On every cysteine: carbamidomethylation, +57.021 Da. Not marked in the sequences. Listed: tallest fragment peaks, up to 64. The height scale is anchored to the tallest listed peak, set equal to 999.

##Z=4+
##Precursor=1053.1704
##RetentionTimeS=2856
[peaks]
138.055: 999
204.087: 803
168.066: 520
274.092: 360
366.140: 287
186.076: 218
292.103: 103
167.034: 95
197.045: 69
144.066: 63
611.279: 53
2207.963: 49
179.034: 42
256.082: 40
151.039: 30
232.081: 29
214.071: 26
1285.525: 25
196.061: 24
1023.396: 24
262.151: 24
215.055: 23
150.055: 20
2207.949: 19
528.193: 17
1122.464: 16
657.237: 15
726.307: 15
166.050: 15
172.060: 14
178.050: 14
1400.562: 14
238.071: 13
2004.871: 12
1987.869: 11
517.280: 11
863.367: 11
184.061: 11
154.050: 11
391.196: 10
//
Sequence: LN(+2204.77)YTLDYVCHDGYESR (fairly high)
PTMs: an N-glycan of composition HexNAc4Hex5NeuAc2 on N2
Formula: C171H261N29O91S
Theoretical neutral mass: 4208.6408 Da
Share of listed intensity explained: 87%
Bonds covered: 9 of 15
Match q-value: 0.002
Source protein: Complement factor H (CFH, F7E3H8)
Protein positions: 536-551
Observed mass: 4208.652 Da
Marked peaks:
ion	m/z
y2 +SR	262.151
y5 +GYE	611.279
y6 +D	726.307
y7 +H	863.367
y8 +C	1023.396
y9 +V	1122.464
y10 +Y	1285.525
y11 +D	1400.562
b3 +LNY	391.196
HexNAc fragment	138.055
HexNAc fragment	144.066
HexNAc-2H2O	168.066
HexNAc-H2O	186.076
HexNAc	204.087
NeuAc-H2O	274.092
NeuAc	292.103
HexHexNAc	366.140
Hex2HexNAc	528.193
HexHexNAcNeuAc	657.237
Y0	2004.871
Y1	2207.949

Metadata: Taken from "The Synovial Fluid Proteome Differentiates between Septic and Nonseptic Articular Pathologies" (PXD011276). Biological source: Equus caballus. Recorded for this sample: material: synovial fluid; health: osteochondrosis; extract: ProteoMiner low-abundance protein enrichment, on-bead tryptic digest. Enzymatic digestion was performed using trypsin. The experiment used Q Exactive as its mass spectrometer.